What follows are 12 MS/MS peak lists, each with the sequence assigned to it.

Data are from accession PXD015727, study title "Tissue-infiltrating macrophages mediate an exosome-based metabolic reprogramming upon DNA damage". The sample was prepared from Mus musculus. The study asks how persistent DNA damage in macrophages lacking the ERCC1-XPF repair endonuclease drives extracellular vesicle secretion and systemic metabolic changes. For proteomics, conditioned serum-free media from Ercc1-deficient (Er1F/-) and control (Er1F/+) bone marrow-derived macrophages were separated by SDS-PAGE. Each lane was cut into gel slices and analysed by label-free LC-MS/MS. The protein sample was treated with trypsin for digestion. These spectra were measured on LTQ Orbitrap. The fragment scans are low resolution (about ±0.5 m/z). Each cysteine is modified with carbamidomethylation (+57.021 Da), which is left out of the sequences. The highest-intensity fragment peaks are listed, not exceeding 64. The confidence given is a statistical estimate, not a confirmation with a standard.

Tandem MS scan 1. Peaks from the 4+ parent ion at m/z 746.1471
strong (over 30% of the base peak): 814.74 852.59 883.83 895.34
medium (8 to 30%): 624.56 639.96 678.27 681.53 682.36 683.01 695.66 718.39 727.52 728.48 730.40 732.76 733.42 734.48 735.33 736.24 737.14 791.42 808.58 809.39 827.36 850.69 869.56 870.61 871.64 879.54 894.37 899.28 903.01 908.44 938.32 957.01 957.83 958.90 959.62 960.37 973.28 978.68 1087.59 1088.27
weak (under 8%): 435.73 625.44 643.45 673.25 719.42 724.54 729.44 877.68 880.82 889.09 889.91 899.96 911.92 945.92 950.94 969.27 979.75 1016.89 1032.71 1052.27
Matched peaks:
m/z 624.56: y5
m/z 695.66: y6 +A
m/z 808.58: y7 +L
m/z 879.54: y8 +A
m/z 852.59: y23(3+)
m/z 727.52: b6
m/z 978.68: b17(2+)
m/z 1052.27: b18(2+) +F
m/z 1087.59: b19(2+) +A
m/z 814.74: y14(2+) or y22(3+)
m/z 957.01: y17(2+) or y25(3+)
m/z 728.48: b6 M+1
Proposed sequence: IWKLADVDKDGLLDDEEFALANHLIK [99%]
Matched intensity: 24%
Bonds covered: 7 of 25
Protein match: EH domain-containing protein 1 (Ehd1, Q9WVK4)
Organism: Mus musculus

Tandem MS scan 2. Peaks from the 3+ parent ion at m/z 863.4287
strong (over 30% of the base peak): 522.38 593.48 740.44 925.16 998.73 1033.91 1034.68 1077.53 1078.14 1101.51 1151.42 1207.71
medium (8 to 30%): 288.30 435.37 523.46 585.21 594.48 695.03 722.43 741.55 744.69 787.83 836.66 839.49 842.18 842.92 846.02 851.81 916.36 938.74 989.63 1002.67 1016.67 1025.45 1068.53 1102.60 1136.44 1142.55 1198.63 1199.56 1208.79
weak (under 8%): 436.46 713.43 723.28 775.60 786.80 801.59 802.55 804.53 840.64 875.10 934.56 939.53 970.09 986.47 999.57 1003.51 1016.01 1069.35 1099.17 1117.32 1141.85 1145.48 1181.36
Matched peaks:
m/z 288.30: y2 +IR
m/z 435.37: y3 +F
m/z 522.38: y4 +S
m/z 593.48: y5 +A
m/z 740.44: y6 +F
m/z 839.49: y7 +V
m/z 986.47: y8 +M(+15.99)
m/z 1101.51: y9 +D
m/z 786.80: y13(2+)
m/z 836.66: y14(2+) +V
m/z 938.74: y16(2+) +FG
m/z 1002.67: y17(2+) +K
m/z 585.21: b5
m/z 713.43: b6 +K
m/z 1016.67: b9 +FGV
m/z 1145.48: b10 +E
m/z 695.03: b12(2+) +QD
m/z 744.69: b13(2+) +V
m/z 925.16: b16(2+) +DM(+15.99)V
m/z 998.73: b17(2+) +F
m/z 1033.91: b18(2+) +A
m/z 1077.53: b19(2+) +S
m/z 1151.42: b20(2+) +F
m/z 1207.71: b21(2+) +I
m/z 989.63: b17-H2O(2+)
m/z 1068.53: b19-H2O(2+)
m/z 1198.63: b21-H2O(2+)
m/z 722.43: y12(2+) or y6-H2O
m/z 436.46: y3 M+1
m/z 523.46: y4 M+1
m/z 594.48: y5 M+1
m/z 741.55: y6 M+1
m/z 840.64: y7 M+1
m/z 1102.60: y9 M+1
Proposed sequence: DIQDLKFGVEQDVDM(+15.99)VFASFIR [99%]
Matched intensity: 69%
Bonds covered: 15 of 21
Protein match: Pyruvate kinase PKM (Pkm, P52480)
Organism: Mus musculus

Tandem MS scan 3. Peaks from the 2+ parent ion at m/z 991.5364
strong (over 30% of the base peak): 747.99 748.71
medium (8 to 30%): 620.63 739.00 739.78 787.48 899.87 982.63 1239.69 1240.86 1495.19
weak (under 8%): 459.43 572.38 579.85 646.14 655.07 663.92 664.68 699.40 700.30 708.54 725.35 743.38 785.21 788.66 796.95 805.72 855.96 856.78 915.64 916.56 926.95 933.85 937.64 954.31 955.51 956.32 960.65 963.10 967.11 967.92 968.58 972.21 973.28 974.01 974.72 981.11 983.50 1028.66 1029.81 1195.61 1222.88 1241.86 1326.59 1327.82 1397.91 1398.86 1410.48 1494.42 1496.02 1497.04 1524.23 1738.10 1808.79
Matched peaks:
m/z 572.38: y6
m/z 700.30: y7 +Q
m/z 787.48: y8 +S
m/z 915.64: y9 +K
m/z 1028.66: y10 +L
m/z 1239.69: y12 +PN
m/z 620.63: y12(2+)
m/z 1326.59: y13 +S
m/z 663.92: y13(2+)
m/z 1397.91: y14 +A
m/z 1495.19: y15 +P
m/z 747.99: y15(2+)
m/z 805.72: y16(2+) +D
m/z 899.87: y18(2+) +ST
m/z 743.38: b8
m/z 1195.61: b12
m/z 655.07: y13-H2O(2+)
m/z 739.00: y15-H2O(2+)
m/z 725.35: b8-H2O
m/z 982.63: prec-H2O(2+)
m/z 788.66: y8 M+1
m/z 916.56: y9 M+1
m/z 1029.81: y10 M+1
m/z 1240.86: y12 M+1
m/z 1398.86: y14 M+1
m/z 1496.02: y15 M+1
Proposed sequence: ALSTDPASPNLKSQLAAAAR [99%]
Matched intensity: 62%
Bonds covered: 11 of 19
Protein match: Talin-1 (Tln1, P26039)
Organism: Mus musculus

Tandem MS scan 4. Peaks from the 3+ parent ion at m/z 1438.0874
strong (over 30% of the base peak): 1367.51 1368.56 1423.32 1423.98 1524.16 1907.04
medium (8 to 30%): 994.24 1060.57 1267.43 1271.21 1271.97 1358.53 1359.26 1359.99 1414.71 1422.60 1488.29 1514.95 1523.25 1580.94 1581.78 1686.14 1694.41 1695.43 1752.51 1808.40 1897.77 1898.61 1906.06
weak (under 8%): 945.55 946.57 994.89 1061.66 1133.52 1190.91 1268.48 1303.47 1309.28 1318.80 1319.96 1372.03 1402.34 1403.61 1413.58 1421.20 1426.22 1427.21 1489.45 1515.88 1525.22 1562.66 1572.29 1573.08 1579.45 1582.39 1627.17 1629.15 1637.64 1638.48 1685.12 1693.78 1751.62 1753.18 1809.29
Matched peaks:
m/z 945.55: y8
m/z 1060.57: y9 +D
m/z 994.24: y17(2+)
m/z 1318.80: y23(2+)
m/z 1367.51: y24(2+) +P
m/z 1523.25: y27(2+) +AIQ
m/z 1580.94: y28(2+) +D
m/z 1637.64: y29(2+) +I
m/z 1693.78: y30(2+) +L
m/z 1751.62: y31(2+) +D
m/z 1808.40: y32(2+) +L
m/z 1906.06: y34(2+) +PV
m/z 1271.21: y34(3+)
m/z 1358.53: y24-H2O(2+) or y24-NH3(2+)
m/z 1061.66: y9 M+1
Proposed sequence: ISTSLPVLDLIDAIQPGSINYDLLKTENLDDEEKLNNAK [90%]
Matched intensity: 28%
Bonds covered: 12 of 38
Protein match: Plastin-2 (Lcp1, Q61233)
Organism: Mus musculus

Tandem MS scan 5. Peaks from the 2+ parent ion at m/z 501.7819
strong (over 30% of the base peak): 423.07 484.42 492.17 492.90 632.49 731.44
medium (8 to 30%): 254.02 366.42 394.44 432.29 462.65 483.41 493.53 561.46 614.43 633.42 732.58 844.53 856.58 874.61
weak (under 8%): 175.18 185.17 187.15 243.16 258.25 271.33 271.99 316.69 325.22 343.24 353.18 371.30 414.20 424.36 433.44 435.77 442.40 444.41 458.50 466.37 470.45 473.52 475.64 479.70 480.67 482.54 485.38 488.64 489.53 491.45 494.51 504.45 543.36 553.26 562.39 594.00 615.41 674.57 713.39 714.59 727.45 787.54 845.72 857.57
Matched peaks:
m/z 432.29: y3 +REK
m/z 561.46: y4 +E
m/z 632.49: y5 +A
m/z 731.44: y6 +V
m/z 366.42: y6(2+)
m/z 844.53: y7 +L
m/z 423.07: y7(2+)
m/z 371.30: b4
m/z 442.40: b5 +A
m/z 727.45: b7 +ER
m/z 856.58: b8 +E
m/z 258.25: y2-H2O
m/z 614.43: y5-H2O
m/z 713.39: y6-H2O
m/z 254.02: b3-H2O
m/z 353.18: b4-H2O
m/z 424.36: b5-H2O
m/z 553.26: b6-H2O
m/z 492.90: prec-H2O(2+)
m/z 433.44: y3 M+1
m/z 562.39: y4 M+1
m/z 633.42: y5 M+1
m/z 732.58: y6 M+1
m/z 845.72: y7 M+1
m/z 857.57: b8 M+1
Proposed sequence: GTLVAEREK [99%]
Matched intensity: 59%
Bonds covered: 7 of 8
Protein match: Coronin-1B (Coro1b, Q9WUM3)
Organism: Mus musculus

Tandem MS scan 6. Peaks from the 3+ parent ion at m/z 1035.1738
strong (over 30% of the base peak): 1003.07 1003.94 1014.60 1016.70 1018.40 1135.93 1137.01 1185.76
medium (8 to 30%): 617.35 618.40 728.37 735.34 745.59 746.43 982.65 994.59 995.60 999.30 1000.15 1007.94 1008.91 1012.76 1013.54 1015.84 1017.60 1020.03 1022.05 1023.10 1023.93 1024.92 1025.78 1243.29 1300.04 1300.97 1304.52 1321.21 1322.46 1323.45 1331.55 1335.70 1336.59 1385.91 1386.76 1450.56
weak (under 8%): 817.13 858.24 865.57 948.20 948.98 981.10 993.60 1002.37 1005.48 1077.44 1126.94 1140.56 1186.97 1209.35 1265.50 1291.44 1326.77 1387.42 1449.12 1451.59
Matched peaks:
m/z 1135.93: y20(2+)
m/z 1300.04: y23(2+) +NDV
m/z 1385.91: y25(2+) +TA
m/z 735.34: b7
m/z 1018.40: b10 +VPS
Proposed sequence: M(+15.99)DATANDVPSPYEVKGFPTIYFSPANKK [90%]
Matched intensity: 17%
Bonds covered: 5 of 27
Protein match: Protein disulfide-isomerase A3 (Pdia3, P27773)
Organism: Mus musculus

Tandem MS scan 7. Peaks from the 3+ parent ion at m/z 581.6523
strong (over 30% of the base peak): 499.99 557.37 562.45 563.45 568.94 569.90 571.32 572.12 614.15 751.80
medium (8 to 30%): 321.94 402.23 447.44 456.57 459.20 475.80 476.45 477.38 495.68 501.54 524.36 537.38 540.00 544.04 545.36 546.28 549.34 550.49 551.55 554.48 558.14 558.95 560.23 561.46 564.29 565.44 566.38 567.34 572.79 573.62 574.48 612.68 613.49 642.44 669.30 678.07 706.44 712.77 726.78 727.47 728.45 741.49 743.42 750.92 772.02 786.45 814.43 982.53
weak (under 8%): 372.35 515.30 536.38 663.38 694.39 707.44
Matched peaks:
m/z 545.36: y4
m/z 642.44: y5 +P
m/z 321.94: y5(2+)
m/z 743.42: y6 +T
m/z 814.43: y7 +A
m/z 499.99: y9(2+) +SP
m/z 557.37: y10(2+) +D
m/z 614.15: y11(2+) +L
m/z 678.07: y12(2+) +Q
m/z 751.80: y13(2+) +F
m/z 551.55: b10(2+)
m/z 727.47: b6-H2O
m/z 456.57: y8(2+) or b8-H2O(2+)
Proposed sequence: QLFQLDSPATPEKIR [99%]
Matched intensity: 30%
Bonds covered: 9 of 14
Protein match: Xanthine dehydrogenase/oxidase (Xdh, Q00519)
Organism: Mus musculus

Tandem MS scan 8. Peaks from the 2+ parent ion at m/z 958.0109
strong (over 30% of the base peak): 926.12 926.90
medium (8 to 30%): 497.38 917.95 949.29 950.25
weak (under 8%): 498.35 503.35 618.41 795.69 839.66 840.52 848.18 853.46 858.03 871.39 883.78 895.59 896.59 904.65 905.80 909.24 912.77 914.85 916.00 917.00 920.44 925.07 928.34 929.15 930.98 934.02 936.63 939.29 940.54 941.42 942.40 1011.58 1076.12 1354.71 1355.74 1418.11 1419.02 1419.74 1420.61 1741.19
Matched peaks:
m/z 1419.02: y12
m/z 497.38: b4
m/z 840.52: b7 +TIE
m/z 949.29: prec-H2O(2+)
m/z 498.35: b4 M+1
Proposed sequence: RKPDTIEVQQM(+15.99)KAQAR [90%]
Matched intensity: 11%
Bonds covered: 2 of 15

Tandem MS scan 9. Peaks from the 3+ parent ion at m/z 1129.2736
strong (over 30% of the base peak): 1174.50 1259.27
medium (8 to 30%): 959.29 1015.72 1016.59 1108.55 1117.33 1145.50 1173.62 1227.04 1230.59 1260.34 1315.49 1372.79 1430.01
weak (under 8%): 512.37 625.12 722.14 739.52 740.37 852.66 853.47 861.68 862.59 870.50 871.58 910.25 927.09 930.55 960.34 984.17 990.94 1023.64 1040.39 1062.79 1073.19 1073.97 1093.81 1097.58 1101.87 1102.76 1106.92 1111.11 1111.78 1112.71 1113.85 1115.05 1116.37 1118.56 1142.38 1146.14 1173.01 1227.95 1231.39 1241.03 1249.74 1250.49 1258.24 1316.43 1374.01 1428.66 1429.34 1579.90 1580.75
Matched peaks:
m/z 861.68: y8
m/z 1102.76: y10 +LK
m/z 930.55: y17(2+)
m/z 959.29: y18(2+) +G
m/z 1015.72: y19(2+) +L
m/z 1073.19: y20(2+) +D
m/z 1145.50: y22(2+) +GS
m/z 1230.59: y24(2+) +IG
m/z 1315.49: y26(2+) +IG
m/z 870.50: b8
m/z 1097.58: b11 +GIG
m/z 512.37: b5-H2O
m/z 1173.62: y11 or y23(2+)
m/z 862.59: y8 M+1
m/z 871.58: b8 M+1
Proposed sequence: SITDIINIGIGGSDLGPLM(+15.99)VTEALKPYSKGGPR [90%]
Matched intensity: 23%
Bonds covered: 10 of 32

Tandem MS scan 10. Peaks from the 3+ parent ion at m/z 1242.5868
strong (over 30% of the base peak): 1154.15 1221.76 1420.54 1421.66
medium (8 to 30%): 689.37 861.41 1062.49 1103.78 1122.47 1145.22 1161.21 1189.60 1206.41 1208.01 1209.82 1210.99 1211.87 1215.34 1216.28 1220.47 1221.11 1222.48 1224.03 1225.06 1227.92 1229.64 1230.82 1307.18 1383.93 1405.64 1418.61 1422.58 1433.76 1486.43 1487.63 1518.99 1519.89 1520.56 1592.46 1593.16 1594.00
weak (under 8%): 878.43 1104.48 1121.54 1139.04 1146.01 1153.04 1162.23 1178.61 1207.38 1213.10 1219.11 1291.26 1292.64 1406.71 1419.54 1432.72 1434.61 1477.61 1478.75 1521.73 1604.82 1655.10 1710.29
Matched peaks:
m/z 689.37: y6
m/z 861.41: y8 +GD
m/z 1292.64: y12
m/z 1405.64: y13 +L
m/z 1520.56: y14 +D
m/z 1209.82: y22(2+)
m/z 1486.43: y26(2+)
m/z 1592.46: y28(2+) +PD
m/z 1219.11: y32(3+)
m/z 1420.54: b12
m/z 1103.78: b19(2+)
m/z 1161.21: b20(2+) +D
m/z 1291.26: b22(2+) +LF
m/z 1383.93: b24(2+) +NA
m/z 1518.99: b27(2+) +VGD
m/z 1710.29: b31(2+)
m/z 1145.22: y11 or y21-NH3(2+)
m/z 1406.71: y13 M+1
m/z 1421.66: b12 M+1
m/z 1521.73: y14 M+1
Proposed sequence: ALENDPDCRHVIPM(+15.99)NPNTDDLFNAVGDGIVLCK [90%]
Matched intensity: 35%
Bonds covered: 13 of 32
Protein match: Plastin-2 (Lcp1, Q61233)
Organism: Mus musculus

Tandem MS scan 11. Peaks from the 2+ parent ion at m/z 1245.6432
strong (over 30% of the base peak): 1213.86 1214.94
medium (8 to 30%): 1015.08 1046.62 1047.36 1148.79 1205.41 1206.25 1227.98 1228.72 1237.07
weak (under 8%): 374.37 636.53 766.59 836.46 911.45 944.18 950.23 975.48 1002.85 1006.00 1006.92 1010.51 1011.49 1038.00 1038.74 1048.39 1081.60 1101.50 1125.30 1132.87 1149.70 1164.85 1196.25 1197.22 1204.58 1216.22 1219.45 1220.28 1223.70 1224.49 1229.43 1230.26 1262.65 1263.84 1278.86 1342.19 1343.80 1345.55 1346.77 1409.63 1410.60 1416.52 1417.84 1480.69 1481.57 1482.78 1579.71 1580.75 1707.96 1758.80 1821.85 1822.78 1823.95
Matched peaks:
m/z 374.37: y3 +AKR
m/z 1148.79: y10
m/z 1262.65: y11 +N
m/z 1480.69: y13 +AM(+15.99)
m/z 1821.85: y16 +NQV
m/z 1046.62: y19(2+) +AAK
m/z 1132.87: y21(2+) +GD
m/z 1010.51: b10
m/z 1081.60: b11 +A
m/z 1228.72: b12 +M(+15.99)
m/z 1149.70: y10 M+1
m/z 1263.84: y11 M+1
m/z 1481.57: y13 M+1
m/z 1822.78: y16 M+1
Proposed sequence: LIGDAAKNQVAM(+15.99)NPTNTVFDAKR [99%]
Matched intensity: 18%
Bonds covered: 8 of 22
Protein match: Heat shock cognate 71 kDa protein (Hspa8, P63017)
Organism: Mus musculus

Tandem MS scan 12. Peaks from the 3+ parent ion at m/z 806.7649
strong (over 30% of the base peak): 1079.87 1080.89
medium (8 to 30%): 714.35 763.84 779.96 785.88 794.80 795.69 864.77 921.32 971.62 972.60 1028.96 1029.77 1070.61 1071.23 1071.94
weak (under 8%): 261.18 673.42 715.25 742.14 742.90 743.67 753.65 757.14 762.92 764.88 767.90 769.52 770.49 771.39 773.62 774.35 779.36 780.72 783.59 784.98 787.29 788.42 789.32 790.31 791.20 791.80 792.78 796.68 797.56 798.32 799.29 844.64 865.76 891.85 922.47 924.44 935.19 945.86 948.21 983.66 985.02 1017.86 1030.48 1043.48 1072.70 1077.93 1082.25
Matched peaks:
m/z 742.90: y12(2+)
m/z 864.77: y14(2+) +NE
m/z 921.32: y15(2+) +I
m/z 971.62: y16(2+) +T
m/z 1028.96: y17(2+) +D
m/z 1079.87: y18(2+) +T
m/z 261.18: b2 +LM(+15.99)
m/z 1070.61: y18-H2O(2+)
m/z 673.42: b6-H2O
m/z 714.35: y6-H2O or y18-H2O(3+)
m/z 1071.23: b18-H2O(2+) or y18-NH3(2+)
Proposed sequence: LM(+15.99)TDTINEPILLCRFPVEIK [90%]
Matched intensity: 39%
Bonds covered: 6 of 19
Protein match: Asparagine--tRNA ligase, cytoplasmic (Nars1, Q8BP47)
Organism: Mus musculus